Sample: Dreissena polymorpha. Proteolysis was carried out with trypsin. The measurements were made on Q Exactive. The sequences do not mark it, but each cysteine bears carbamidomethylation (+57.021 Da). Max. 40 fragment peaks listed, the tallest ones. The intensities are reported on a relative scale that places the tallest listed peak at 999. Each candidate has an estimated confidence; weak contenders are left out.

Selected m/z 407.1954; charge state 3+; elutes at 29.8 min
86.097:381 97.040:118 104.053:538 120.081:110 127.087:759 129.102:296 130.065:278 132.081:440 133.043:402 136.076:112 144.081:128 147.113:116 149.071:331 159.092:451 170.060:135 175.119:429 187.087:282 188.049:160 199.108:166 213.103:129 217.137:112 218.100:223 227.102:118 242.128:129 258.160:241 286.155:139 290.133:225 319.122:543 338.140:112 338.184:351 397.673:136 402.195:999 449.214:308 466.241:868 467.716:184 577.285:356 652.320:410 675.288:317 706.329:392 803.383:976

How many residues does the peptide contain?
9 residues long.

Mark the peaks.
{"402.195": "y_6(2+)", "803.383": "y_6", "104.053": "M immonium", "159.092": "W immonium", "133.043": "C(cam) immonium", "706.329": "y_5", "577.285": "y_4", "129.102": "y_1-H2O", "258.160": "a_2", "467.716": "y_7(2+)", "286.155": "b_2", "147.113": "y_1"}

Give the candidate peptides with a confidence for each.
VWMPENCRK (0.98)